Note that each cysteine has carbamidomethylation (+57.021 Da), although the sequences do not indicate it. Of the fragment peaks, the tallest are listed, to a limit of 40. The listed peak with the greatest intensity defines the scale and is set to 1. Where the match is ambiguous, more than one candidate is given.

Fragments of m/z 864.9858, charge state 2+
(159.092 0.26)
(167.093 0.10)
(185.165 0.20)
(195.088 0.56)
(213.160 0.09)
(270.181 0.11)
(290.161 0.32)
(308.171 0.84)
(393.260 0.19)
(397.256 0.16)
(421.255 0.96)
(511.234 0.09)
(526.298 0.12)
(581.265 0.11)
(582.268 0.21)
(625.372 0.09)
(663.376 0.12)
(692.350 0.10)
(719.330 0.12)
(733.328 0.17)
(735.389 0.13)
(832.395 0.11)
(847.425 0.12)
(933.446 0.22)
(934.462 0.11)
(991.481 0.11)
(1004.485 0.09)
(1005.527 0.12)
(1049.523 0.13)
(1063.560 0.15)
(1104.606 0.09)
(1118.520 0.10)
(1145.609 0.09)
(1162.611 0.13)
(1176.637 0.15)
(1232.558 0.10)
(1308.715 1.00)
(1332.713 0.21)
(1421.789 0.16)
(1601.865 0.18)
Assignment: HGLLPSETVAVVEHIK
Conf.: confident
Mods: none | Elemental formula: C78H129N21O23 | Calculated monoisotopic mass: 1727.9570 Da | Precursor mass error: +0.0 ppm | Share of listed intensity explained: 60% | Organism: Rattus norvegicus | Measured neutral mass: 1727.957 Da | Order not shown by the fragments: H1-G2, P5-A10, I15-K16
Ion assignments:
(159.092 0.26) (unassigned)
(167.093 0.10) (a2)
(185.165 0.20) (unassigned)
(195.088 0.56) (b2)
(213.160 0.09) (unassigned)
(270.181 0.11) (unassigned)
(290.161 0.32) (b3-18)
(308.171 0.84) (b3)
(393.260 0.19) (a4)
(397.256 0.16) (y3)
(421.255 0.96) (b4)
(511.234 0.09) (unassigned)
(526.298 0.12) (y4)
(581.265 0.11) (unassigned)
(582.268 0.21) (unassigned)
(625.372 0.09) (y5)
(663.376 0.12) (unassigned)
(692.350 0.10) (unassigned)
(719.330 0.12) (unassigned)
(733.328 0.17) (unassigned)
(735.389 0.13) (b14^2)
(832.395 0.11) (unassigned)
(847.425 0.12) (unassigned)
(933.446 0.22) (unassigned)
(934.462 0.11) (unassigned)
(991.481 0.11) (unassigned)
(1004.485 0.09) (unassigned)
(1005.527 0.12) (b10)
(1049.523 0.13) (unassigned)
(1063.560 0.15) (unassigned)
(1104.606 0.09) (b11)
(1118.520 0.10) (unassigned)
(1145.609 0.09) (unassigned)
(1162.611 0.13) (unassigned)
(1176.637 0.15) (unassigned)
(1232.558 0.10) (unassigned)
(1308.715 1.00) (y12)
(1332.713 0.21) (b13)
(1421.789 0.16) (y13)
(1601.865 0.18) (unassigned)
Probably mixed in: IVGAPM[+15.9949]HDLLLWNNATVTTCHSK (3+, m/z 865.43): 213.160 b2, 270.181 b3, 733.328 y6, 832.395 y7, 933.446 y8, 1004.485 y9, 1063.560 b10, 1118.520 y10, 1176.637 b11

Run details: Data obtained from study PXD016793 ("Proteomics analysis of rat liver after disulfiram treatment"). Sample source (organism): Rattus norvegicus. Conditions of this sample: strain: Sprague-Dawley; material: liver; treatment: disulfiram; dose: 100 mg/kg body weight; medium: standard diet; time: 12 weeks. The sample was digested using trypsin. MS/MS on Q Exactive, fragmentation by HCD.